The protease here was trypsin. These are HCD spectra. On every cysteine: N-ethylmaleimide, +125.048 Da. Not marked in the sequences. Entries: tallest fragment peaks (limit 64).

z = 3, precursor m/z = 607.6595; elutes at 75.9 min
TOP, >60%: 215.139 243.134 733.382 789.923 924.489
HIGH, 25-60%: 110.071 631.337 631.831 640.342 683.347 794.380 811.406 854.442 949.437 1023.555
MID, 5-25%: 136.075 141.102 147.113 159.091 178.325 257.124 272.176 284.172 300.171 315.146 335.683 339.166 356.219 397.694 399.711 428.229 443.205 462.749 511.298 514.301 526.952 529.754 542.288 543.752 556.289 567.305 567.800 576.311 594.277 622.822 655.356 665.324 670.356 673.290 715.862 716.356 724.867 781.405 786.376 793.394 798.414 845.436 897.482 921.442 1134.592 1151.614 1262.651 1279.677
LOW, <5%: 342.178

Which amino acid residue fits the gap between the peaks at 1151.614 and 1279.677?
Gap 128.063: glutamine (Q), residue mass 128.059.

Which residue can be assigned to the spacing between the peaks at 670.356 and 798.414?
That is a gap of 128.058, so it matches glutamine (Q) (residue mass 128.059).

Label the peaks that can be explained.
147.11 is y1 +K | 284.17 is y2 +H | 511.30 is y4 +NL | 683.35 is y6 +GD | 342.18 is y6²⁺ | 811.41 is y7 +Q | 924.49 is y8 +L | 462.75 is y8²⁺ | 1023.56 is y9 +V | 1151.61 is y10 +Q | 576.31 is y10²⁺ | 1279.68 is y11 +Q | 640.34 is y11²⁺ | 733.38 is y12²⁺ +W | 789.92 is y13²⁺ +L | 526.95 is y13³⁺ | 854.44 is y14²⁺ +E | 243.13 is b2 +LE | 356.22 is b3 +L | 670.36 is b5 +WQ | 798.41 is b6 +Q | 897.48 is b7 +V | 793.39 is y7-H2O | 794.38 is y7-NH3 | 397.69 is y7-NH3²⁺ | 1134.59 is y10-NH3 | 567.31 is y10-H2O²⁺ | 567.80 is y10-NH3²⁺ | 1262.65 is y11-NH3 | 631.34 is y11-H2O²⁺ | 631.83 is y11-NH3²⁺ | 724.87 is y12-NH3²⁺ | 781.41 is y13-NH3²⁺ | 845.44 is y14-H2O²⁺ | 215.14 is a2 | 257.12 is int. QQ | 272.18 is int. LW-CO | 300.17 is int. LW | 315.15 is int. WQ | 428.23 is int. LWQ | 443.21 is int. WQQ | 556.29 is int. LWQQ | 110.07 is Imm-H | 159.09 is Imm-W

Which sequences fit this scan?
LELWQQVLQGDNLHK (prob. 0.99)